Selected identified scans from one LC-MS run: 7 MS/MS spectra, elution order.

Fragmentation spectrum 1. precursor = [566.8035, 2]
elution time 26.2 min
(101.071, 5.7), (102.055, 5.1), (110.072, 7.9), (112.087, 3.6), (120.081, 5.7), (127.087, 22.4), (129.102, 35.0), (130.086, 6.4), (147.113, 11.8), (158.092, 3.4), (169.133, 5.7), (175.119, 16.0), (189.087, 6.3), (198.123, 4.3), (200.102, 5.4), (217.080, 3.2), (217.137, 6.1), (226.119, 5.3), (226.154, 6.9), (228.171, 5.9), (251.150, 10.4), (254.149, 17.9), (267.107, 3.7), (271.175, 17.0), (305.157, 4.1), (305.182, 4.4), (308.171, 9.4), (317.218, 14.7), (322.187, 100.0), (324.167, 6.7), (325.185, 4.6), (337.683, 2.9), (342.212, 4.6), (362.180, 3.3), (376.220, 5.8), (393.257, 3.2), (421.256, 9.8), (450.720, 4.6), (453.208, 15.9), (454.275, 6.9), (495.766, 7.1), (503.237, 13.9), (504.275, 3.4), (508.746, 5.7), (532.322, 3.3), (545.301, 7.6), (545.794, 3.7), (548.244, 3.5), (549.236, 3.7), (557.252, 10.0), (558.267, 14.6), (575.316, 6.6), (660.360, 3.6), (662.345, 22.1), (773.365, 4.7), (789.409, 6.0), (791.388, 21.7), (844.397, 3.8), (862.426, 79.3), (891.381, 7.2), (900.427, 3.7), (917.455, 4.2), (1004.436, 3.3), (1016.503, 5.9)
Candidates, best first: {"(carb)-VKAESAQASAK": "99%"}
Peak labels:
(101.071, 5.7) immonium Q, (102.055, 5.1) immonium E, (110.072, 7.9) n/a, (112.087, 3.6) n/a, (120.081, 5.7) n/a, (127.087, 22.4) n/a, (129.102, 35.0) y1-H2O, (130.086, 6.4) y1-NH3, (147.113, 11.8) y1, (158.092, 3.4) n/a, (169.133, 5.7) n/a, (175.119, 16.0) n/a, (189.087, 6.3) n/a, (198.123, 4.3) n/a, (200.102, 5.4) n/a, (217.080, 3.2) n/a, (217.137, 6.1) n/a, (226.119, 5.3) n/a, (226.154, 6.9) n/a, (228.171, 5.9) n/a, (251.150, 10.4) n/a, (254.149, 17.9) b2-NH3, (267.107, 3.7) n/a, (271.175, 17.0) b2, (305.157, 4.1) n/a, (305.182, 4.4) y3, (308.171, 9.4) n/a, (317.218, 14.7) n/a, (322.187, 100.0) n/a, (324.167, 6.7) n/a, (325.185, 4.6) b3-NH3, (337.683, 2.9) n/a, (342.212, 4.6) b3, (362.180, 3.3) n/a, (376.220, 5.8) y4, (393.257, 3.2) n/a, (421.256, 9.8) n/a, (450.720, 4.6) n/a, (453.208, 15.9) n/a, (454.275, 6.9) n/a, (495.766, 7.1) y10^2, (503.237, 13.9) n/a, (504.275, 3.4) y5, (508.746, 5.7) n/a, (532.322, 3.3) n/a, (545.301, 7.6) n/a, (545.794, 3.7) n/a, (548.244, 3.5) n/a, (549.236, 3.7) n/a, (557.252, 10.0) n/a, (558.267, 14.6) n/a, (575.316, 6.6) y6, (660.360, 3.6) n/a, (662.345, 22.1) y7, (773.365, 4.7) n/a, (789.409, 6.0) n/a, (791.388, 21.7) y8, (844.397, 3.8) n/a, (862.426, 79.3) y9, (891.381, 7.2) n/a, (900.427, 3.7) n/a, (917.455, 4.2) n/a, (1004.436, 3.3) n/a, (1016.503, 5.9) n/a

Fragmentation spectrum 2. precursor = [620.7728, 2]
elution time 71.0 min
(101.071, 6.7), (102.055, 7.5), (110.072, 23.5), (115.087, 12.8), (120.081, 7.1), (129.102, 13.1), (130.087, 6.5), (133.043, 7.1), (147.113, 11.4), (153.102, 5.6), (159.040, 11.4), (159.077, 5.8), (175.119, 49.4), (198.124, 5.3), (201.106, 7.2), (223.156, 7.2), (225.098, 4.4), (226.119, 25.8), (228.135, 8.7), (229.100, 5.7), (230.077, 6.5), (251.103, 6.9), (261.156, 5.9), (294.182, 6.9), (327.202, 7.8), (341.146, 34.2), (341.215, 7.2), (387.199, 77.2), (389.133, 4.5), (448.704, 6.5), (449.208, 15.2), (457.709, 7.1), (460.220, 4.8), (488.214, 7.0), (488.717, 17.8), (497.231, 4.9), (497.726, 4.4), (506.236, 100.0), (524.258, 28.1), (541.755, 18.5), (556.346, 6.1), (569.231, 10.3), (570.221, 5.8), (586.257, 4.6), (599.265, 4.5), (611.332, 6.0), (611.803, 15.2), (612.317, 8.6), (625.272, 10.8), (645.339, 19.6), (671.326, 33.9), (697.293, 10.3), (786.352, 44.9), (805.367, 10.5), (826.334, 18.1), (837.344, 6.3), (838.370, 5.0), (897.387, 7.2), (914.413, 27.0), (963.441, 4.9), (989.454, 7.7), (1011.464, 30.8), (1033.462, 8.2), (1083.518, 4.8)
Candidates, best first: {"(carb)-DAPQDFHPDR": "99%"}
From protein: Filamin-A (FLNA, P21333)
Peak labels:
(101.071, 6.7) immonium Q, (102.055, 7.5) n/a, (110.072, 23.5) immonium H, (115.087, 12.8) n/a, (120.081, 7.1) immonium F, (129.102, 13.1) n/a, (130.087, 6.5) n/a, (133.043, 7.1) n/a, (147.113, 11.4) n/a, (153.102, 5.6) n/a, (159.040, 11.4) b1, (159.077, 5.8) n/a, (175.119, 49.4) y1, (198.124, 5.3) internal-PQ-CO, (201.106, 7.2) n/a, (223.156, 7.2) n/a, (225.098, 4.4) n/a, (226.119, 25.8) internal-PQ, (228.135, 8.7) n/a, (229.100, 5.7) n/a, (230.077, 6.5) b2, (251.103, 6.9) n/a, (261.156, 5.9) n/a, (294.182, 6.9) n/a, (327.202, 7.8) n/a, (341.146, 34.2) internal-PQD, (341.215, 7.2) n/a, (387.199, 77.2) y3, (389.133, 4.5) n/a, (448.704, 6.5) y7-H2O^2, (449.208, 15.2) n/a, (457.709, 7.1) y7^2, (460.220, 4.8) n/a, (488.214, 7.0) internal-PQDF, (488.717, 17.8) n/a, (497.231, 4.9) y8-H2O^2, (497.726, 4.4) y8-NH3^2, (506.236, 100.0) y8^2, (524.258, 28.1) y4, (541.755, 18.5) y9^2, (556.346, 6.1) n/a, (569.231, 10.3) n/a, (570.221, 5.8) b5, (586.257, 4.6) n/a, (599.265, 4.5) n/a, (611.332, 6.0) n/a, (611.803, 15.2) n/a, (612.317, 8.6) n/a, (625.272, 10.8) internal-PQDFH, (645.339, 19.6) n/a, (671.326, 33.9) y5, (697.293, 10.3) n/a, (786.352, 44.9) y6, (805.367, 10.5) n/a, (826.334, 18.1) n/a, (837.344, 6.3) n/a, (838.370, 5.0) n/a, (897.387, 7.2) y7-NH3, (914.413, 27.0) y7, (963.441, 4.9) n/a, (989.454, 7.7) n/a, (1011.464, 30.8) y8, (1033.462, 8.2) n/a, (1083.518, 4.8) n/a

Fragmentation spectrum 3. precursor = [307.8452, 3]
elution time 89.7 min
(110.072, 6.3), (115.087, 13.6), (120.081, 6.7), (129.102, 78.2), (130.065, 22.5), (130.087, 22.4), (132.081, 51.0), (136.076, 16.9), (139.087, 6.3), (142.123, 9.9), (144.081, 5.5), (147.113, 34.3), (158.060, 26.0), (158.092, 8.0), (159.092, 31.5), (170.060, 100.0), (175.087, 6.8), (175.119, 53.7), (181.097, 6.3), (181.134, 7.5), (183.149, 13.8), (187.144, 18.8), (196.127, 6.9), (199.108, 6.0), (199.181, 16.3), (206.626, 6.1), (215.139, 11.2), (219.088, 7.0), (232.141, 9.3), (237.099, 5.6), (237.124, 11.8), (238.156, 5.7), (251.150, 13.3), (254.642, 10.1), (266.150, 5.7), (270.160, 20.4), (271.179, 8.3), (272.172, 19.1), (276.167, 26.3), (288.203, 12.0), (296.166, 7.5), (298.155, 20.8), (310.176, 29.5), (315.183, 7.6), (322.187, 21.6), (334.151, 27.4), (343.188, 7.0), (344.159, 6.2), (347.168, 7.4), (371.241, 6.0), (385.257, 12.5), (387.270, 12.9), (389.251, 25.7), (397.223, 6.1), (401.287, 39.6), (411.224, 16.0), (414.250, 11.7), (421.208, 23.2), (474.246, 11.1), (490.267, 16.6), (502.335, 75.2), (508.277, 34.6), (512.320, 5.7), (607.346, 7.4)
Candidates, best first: {"WKVPTYK": "99%"}
From protein: DNA-dependent protein kinase catalytic subunit (PRKDC, P78527)
Peak labels:
(110.072, 6.3) n/a, (115.087, 13.6) n/a, (120.081, 6.7) n/a, (129.102, 78.2) y1-H2O, (130.065, 22.5) n/a, (130.087, 22.4) y1-NH3, (132.081, 51.0) n/a, (136.076, 16.9) immonium Y, (139.087, 6.3) n/a, (142.123, 9.9) n/a, (144.081, 5.5) n/a, (147.113, 34.3) y1, (158.060, 26.0) n/a, (158.092, 8.0) b2^2, (159.092, 31.5) immonium W, (170.060, 100.0) n/a, (175.087, 6.8) n/a, (175.119, 53.7) n/a, (181.097, 6.3) n/a, (181.134, 7.5) n/a, (183.149, 13.8) n/a, (187.144, 18.8) n/a, (196.127, 6.9) n/a, (199.108, 6.0) n/a, (199.181, 16.3) n/a, (206.626, 6.1) n/a, (215.139, 11.2) n/a, (219.088, 7.0) n/a, (232.141, 9.3) n/a, (237.099, 5.6) n/a, (237.124, 11.8) n/a, (238.156, 5.7) n/a, (251.150, 13.3) n/a, (254.642, 10.1) y4^2, (266.150, 5.7) n/a, (270.160, 20.4) n/a, (271.179, 8.3) n/a, (272.172, 19.1) n/a, (276.167, 26.3) n/a, (288.203, 12.0) n/a, (296.166, 7.5) n/a, (298.155, 20.8) b2-NH3, (310.176, 29.5) y2, (315.183, 7.6) b2, (322.187, 21.6) n/a, (334.151, 27.4) n/a, (343.188, 7.0) n/a, (344.159, 6.2) n/a, (347.168, 7.4) n/a, (371.241, 6.0) n/a, (385.257, 12.5) n/a, (387.270, 12.9) n/a, (389.251, 25.7) n/a, (397.223, 6.1) b3-NH3, (401.287, 39.6) n/a, (411.224, 16.0) y3, (414.250, 11.7) b3, (421.208, 23.2) n/a, (474.246, 11.1) n/a, (490.267, 16.6) y4-H2O, (502.335, 75.2) n/a, (508.277, 34.6) y4, (512.320, 5.7) n/a, (607.346, 7.4) y5

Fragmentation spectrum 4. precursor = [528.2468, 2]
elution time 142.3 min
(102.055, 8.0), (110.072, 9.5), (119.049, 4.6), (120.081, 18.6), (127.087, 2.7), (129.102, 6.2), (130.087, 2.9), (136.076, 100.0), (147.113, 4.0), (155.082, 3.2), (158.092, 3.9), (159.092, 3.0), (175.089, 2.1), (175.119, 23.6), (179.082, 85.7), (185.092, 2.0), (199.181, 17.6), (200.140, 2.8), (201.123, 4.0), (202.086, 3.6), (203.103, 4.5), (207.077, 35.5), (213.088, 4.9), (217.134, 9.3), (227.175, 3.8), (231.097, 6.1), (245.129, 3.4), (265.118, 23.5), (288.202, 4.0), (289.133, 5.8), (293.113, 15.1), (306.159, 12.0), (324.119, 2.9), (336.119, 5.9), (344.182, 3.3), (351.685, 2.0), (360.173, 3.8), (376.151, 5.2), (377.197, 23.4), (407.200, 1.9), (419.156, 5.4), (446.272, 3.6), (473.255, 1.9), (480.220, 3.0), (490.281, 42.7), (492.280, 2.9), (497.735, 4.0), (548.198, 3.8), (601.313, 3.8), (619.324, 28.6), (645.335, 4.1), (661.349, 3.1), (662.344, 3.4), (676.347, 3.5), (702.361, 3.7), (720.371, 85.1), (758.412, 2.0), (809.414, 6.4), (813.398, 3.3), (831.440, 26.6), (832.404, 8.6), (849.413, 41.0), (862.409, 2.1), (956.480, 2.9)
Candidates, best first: {"(carb)-YETELAMR": "99%"}
From protein: Keratin, type I cytoskeletal 18 (KRT18, P05783)
Peak labels:
(102.055, 8.0) immonium E, (110.072, 9.5) n/a, (119.049, 4.6) n/a, (120.081, 18.6) n/a, (127.087, 2.7) n/a, (129.102, 6.2) n/a, (130.087, 2.9) n/a, (136.076, 100.0) immonium Y, (147.113, 4.0) n/a, (155.082, 3.2) n/a, (158.092, 3.9) y1-NH3, (159.092, 3.0) n/a, (175.089, 2.1) n/a, (175.119, 23.6) y1, (179.082, 85.7) a1, (185.092, 2.0) n/a, (199.181, 17.6) n/a, (200.140, 2.8) n/a, (201.123, 4.0) n/a, (202.086, 3.6) n/a, (203.103, 4.5) internal-ET-CO, (207.077, 35.5) b1, (213.088, 4.9) internal-ET-H2O, (217.134, 9.3) n/a, (227.175, 3.8) n/a, (231.097, 6.1) internal-ET, (245.129, 3.4) n/a, (265.118, 23.5) n/a, (288.202, 4.0) n/a, (289.133, 5.8) y2-NH3, (293.113, 15.1) n/a, (306.159, 12.0) y2, (324.119, 2.9) n/a, (336.119, 5.9) b2, (344.182, 3.3) internal-TEL, (351.685, 2.0) y6-H2O^2, (360.173, 3.8) y3-NH3, (376.151, 5.2) n/a, (377.197, 23.4) y3, (407.200, 1.9) n/a, (419.156, 5.4) b3-H2O, (446.272, 3.6) n/a, (473.255, 1.9) y4-NH3, (480.220, 3.0) n/a, (490.281, 42.7) y4, (492.280, 2.9) n/a, (497.735, 4.0) n/a, (548.198, 3.8) b4-H2O, (601.313, 3.8) y5-H2O, (619.324, 28.6) y5, (645.335, 4.1) n/a, (661.349, 3.1) n/a, (662.344, 3.4) n/a, (676.347, 3.5) n/a, (702.361, 3.7) y6-H2O, (720.371, 85.1) y6, (758.412, 2.0) n/a, (809.414, 6.4) n/a, (813.398, 3.3) n/a, (831.440, 26.6) n/a, (832.404, 8.6) n/a, (849.413, 41.0) y7, (862.409, 2.1) n/a, (956.480, 2.9) n/a

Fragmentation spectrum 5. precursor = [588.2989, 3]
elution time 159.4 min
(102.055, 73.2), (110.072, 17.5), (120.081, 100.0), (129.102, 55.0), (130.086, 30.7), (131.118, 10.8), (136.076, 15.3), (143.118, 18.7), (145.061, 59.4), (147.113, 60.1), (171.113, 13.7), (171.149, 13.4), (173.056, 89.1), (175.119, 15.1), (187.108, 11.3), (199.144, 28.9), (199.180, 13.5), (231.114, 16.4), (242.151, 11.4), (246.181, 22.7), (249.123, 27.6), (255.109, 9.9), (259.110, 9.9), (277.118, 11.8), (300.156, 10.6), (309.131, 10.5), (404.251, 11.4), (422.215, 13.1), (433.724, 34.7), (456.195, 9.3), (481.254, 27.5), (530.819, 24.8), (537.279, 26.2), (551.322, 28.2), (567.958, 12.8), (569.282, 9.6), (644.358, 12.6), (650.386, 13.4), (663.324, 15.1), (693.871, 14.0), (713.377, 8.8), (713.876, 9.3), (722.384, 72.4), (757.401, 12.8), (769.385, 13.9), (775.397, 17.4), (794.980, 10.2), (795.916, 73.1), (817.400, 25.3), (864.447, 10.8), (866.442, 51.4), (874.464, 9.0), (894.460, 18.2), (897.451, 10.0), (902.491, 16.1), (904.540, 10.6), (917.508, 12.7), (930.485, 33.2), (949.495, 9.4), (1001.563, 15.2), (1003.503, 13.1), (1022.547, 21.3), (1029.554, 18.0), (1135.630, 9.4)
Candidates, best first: {"(carb)-EFGGGHIKDEVFGTVK": "99%"}
From protein: Twinfilin-1 (TWF1, Q12792)
Peak labels:
(102.055, 73.2) immonium E, (110.072, 17.5) immonium H, (120.081, 100.0) immonium F, (129.102, 55.0) y1-H2O, (130.086, 30.7) y1-NH3, (131.118, 10.8) n/a, (136.076, 15.3) n/a, (143.118, 18.7) n/a, (145.061, 59.4) a1, (147.113, 60.1) y1, (171.113, 13.7) n/a, (171.149, 13.4) n/a, (173.056, 89.1) b1, (175.119, 15.1) n/a, (187.108, 11.3) n/a, (199.144, 28.9) n/a, (199.180, 13.5) n/a, (231.114, 16.4) n/a, (242.151, 11.4) n/a, (246.181, 22.7) y2, (249.123, 27.6) n/a, (255.109, 9.9) n/a, (259.110, 9.9) n/a, (277.118, 11.8) n/a, (300.156, 10.6) n/a, (309.131, 10.5) internal-GGGH, (404.251, 11.4) y4, (422.215, 13.1) n/a, (433.724, 34.7) n/a, (456.195, 9.3) n/a, (481.254, 27.5) n/a, (530.819, 24.8) n/a, (537.279, 26.2) n/a, (551.322, 28.2) y5, (567.958, 12.8) n/a, (569.282, 9.6) n/a, (644.358, 12.6) n/a, (650.386, 13.4) y6, (663.324, 15.1) n/a, (693.871, 14.0) y13^2, (713.377, 8.8) y14-H2O^2, (713.876, 9.3) y14-NH3^2, (722.384, 72.4) y14^2, (757.401, 12.8) n/a, (769.385, 13.9) n/a, (775.397, 17.4) n/a, (794.980, 10.2) n/a, (795.916, 73.1) y15^2, (817.400, 25.3) n/a, (864.447, 10.8) n/a, (866.442, 51.4) n/a, (874.464, 9.0) n/a, (894.460, 18.2) y8, (897.451, 10.0) n/a, (902.491, 16.1) n/a, (904.540, 10.6) n/a, (917.508, 12.7) n/a, (930.485, 33.2) n/a, (949.495, 9.4) n/a, (1001.563, 15.2) n/a, (1003.503, 13.1) n/a, (1022.547, 21.3) y9, (1029.554, 18.0) n/a, (1135.630, 9.4) y10

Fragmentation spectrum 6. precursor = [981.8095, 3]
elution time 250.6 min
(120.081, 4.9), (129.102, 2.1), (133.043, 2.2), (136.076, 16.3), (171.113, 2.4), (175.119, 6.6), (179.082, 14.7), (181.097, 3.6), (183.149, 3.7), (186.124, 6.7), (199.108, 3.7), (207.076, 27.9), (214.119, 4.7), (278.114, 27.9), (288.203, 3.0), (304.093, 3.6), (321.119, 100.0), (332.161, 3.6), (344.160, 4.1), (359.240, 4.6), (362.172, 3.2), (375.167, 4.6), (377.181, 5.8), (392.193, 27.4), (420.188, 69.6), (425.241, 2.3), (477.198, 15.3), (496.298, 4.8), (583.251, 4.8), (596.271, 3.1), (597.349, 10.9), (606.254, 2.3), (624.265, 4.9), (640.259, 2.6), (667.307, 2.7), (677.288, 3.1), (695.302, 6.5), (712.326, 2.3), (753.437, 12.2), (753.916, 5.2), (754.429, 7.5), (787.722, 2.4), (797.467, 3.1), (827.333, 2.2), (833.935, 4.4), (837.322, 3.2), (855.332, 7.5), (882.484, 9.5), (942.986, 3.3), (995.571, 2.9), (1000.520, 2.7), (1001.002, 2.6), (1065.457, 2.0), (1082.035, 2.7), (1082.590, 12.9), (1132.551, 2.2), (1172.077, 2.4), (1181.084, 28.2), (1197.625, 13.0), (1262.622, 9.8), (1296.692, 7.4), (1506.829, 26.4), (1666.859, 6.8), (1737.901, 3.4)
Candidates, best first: {"(carb)-YNVYPTYDFAC(cam)PIVDSIEGVTHALR": "99%"}
From protein: Bifunctional glutamate/proline--tRNA ligase (EPRS1, P07814)
Peak labels:
(120.081, 4.9) immonium F, (129.102, 2.1) n/a, (133.043, 2.2) immonium C(cam), (136.076, 16.3) immonium Y, (171.113, 2.4) internal-PT-CO, (175.119, 6.6) y1, (179.082, 14.7) a1, (181.097, 3.6) internal-PT-H2O, (183.149, 3.7) n/a, (186.124, 6.7) internal-NV-CO, (199.108, 3.7) internal-PT, (207.076, 27.9) b1, (214.119, 4.7) internal-NV, (278.114, 27.9) n/a, (288.203, 3.0) y2, (304.093, 3.6) b2-NH3, (321.119, 100.0) b2, (332.161, 3.6) n/a, (344.160, 4.1) internal-YPT-H2O, (359.240, 4.6) y3, (362.172, 3.2) internal-YPT, (375.167, 4.6) n/a, (377.181, 5.8) internal-NVY, (392.193, 27.4) a3, (420.188, 69.6) b3, (425.241, 2.3) internal-PIVD, (477.198, 15.3) internal-PTYD, (496.298, 4.8) y4, (583.251, 4.8) b4, (596.271, 3.1) n/a, (597.349, 10.9) y5, (606.254, 2.3) n/a, (624.265, 4.9) internal-PTYDF, (640.259, 2.6) n/a, (667.307, 2.7) n/a, (677.288, 3.1) n/a, (695.302, 6.5) internal-PTYDFA, (712.326, 2.3) n/a, (753.437, 12.2) y7, (753.916, 5.2) y14^2, (754.429, 7.5) n/a, (787.722, 2.4) n/a, (797.467, 3.1) n/a, (827.333, 2.2) n/a, (833.935, 4.4) y15^2, (837.322, 3.2) n/a, (855.332, 7.5) n/a, (882.484, 9.5) y8, (942.986, 3.3) y17^2, (995.571, 2.9) y9, (1000.520, 2.7) n/a, (1001.002, 2.6) n/a, (1065.457, 2.0) n/a, (1082.035, 2.7) y19^2, (1082.590, 12.9) y10, (1132.551, 2.2) y20^2, (1172.077, 2.4) y21-H2O^2, (1181.084, 28.2) y21^2, (1197.625, 13.0) y11, (1262.622, 9.8) y22^2, (1296.692, 7.4) y12, (1506.829, 26.4) y14, (1666.859, 6.8) y15, (1737.901, 3.4) y16

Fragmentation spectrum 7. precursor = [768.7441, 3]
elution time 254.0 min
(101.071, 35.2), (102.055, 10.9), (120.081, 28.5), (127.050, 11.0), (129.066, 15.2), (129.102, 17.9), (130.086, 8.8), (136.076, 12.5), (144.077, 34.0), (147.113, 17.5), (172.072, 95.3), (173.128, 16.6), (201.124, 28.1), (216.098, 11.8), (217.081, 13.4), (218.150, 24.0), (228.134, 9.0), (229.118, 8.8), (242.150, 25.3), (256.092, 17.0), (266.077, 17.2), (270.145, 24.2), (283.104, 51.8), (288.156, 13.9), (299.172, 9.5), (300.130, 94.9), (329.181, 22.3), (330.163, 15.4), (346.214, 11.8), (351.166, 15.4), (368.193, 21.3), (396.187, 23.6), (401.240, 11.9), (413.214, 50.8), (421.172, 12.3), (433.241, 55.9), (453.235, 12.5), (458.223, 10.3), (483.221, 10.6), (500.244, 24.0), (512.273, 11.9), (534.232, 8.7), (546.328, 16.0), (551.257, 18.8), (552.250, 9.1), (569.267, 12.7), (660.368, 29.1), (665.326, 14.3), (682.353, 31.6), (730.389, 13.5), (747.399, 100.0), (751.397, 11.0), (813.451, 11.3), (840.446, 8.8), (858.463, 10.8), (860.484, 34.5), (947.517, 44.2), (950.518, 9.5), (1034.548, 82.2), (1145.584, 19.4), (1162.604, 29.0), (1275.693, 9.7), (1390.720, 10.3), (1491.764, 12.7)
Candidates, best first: {"(carb)-QQLSSLITDLQSSISNLSQAK": "99%"}
From protein: Nuclear mitotic apparatus protein 1 (NUMA1, Q14980)
Peak labels:
(101.071, 35.2) immonium Q, (102.055, 10.9) n/a, (120.081, 28.5) n/a, (127.050, 11.0) n/a, (129.066, 15.2) n/a, (129.102, 17.9) y1-H2O, (130.086, 8.8) y1-NH3, (136.076, 12.5) n/a, (144.077, 34.0) a1, (147.113, 17.5) y1, (172.072, 95.3) b1, (173.128, 16.6) n/a, (201.124, 28.1) y2-NH3, (216.098, 11.8) internal-QS, (217.081, 13.4) internal-TD, (218.150, 24.0) y2, (228.134, 9.0) internal-NL, (229.118, 8.8) internal-DL, (242.150, 25.3) internal-QL, (256.092, 17.0) n/a, (266.077, 17.2) n/a, (270.145, 24.2) internal-LSS-H2O, (283.104, 51.8) b2-NH3, (288.156, 13.9) internal-LSS, (299.172, 9.5) n/a, (300.130, 94.9) b2, (329.181, 22.3) y3-NH3, (330.163, 15.4) internal-ITD, (346.214, 11.8) n/a, (351.166, 15.4) n/a, (368.193, 21.3) n/a, (396.187, 23.6) b3-NH3, (401.240, 11.9) internal-LSSL, (413.214, 50.8) b3, (421.172, 12.3) n/a, (433.241, 55.9) y4, (453.235, 12.5) n/a, (458.223, 10.3) internal-TDLQ, (483.221, 10.6) b4-NH3, (500.244, 24.0) b4, (512.273, 11.9) n/a, (534.232, 8.7) n/a, (546.328, 16.0) y5, (551.257, 18.8) n/a, (552.250, 9.1) n/a, (569.267, 12.7) b5-H2O, (660.368, 29.1) y6, (665.326, 14.3) n/a, (682.353, 31.6) b6-H2O, (730.389, 13.5) n/a, (747.399, 100.0) y7, (751.397, 11.0) n/a, (813.451, 11.3) b7, (840.446, 8.8) n/a, (858.463, 10.8) n/a, (860.484, 34.5) y8, (947.517, 44.2) y9, (950.518, 9.5) n/a, (1034.548, 82.2) y10, (1145.584, 19.4) y11-NH3, (1162.604, 29.0) y11, (1275.693, 9.7) y12, (1390.720, 10.3) y13, (1491.764, 12.7) y14

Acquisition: Derived from Homo sapiens. The sample: material: cell line; strain: KURAMOCHI. For digestion, trypsin was used. The fragments were produced by HCD.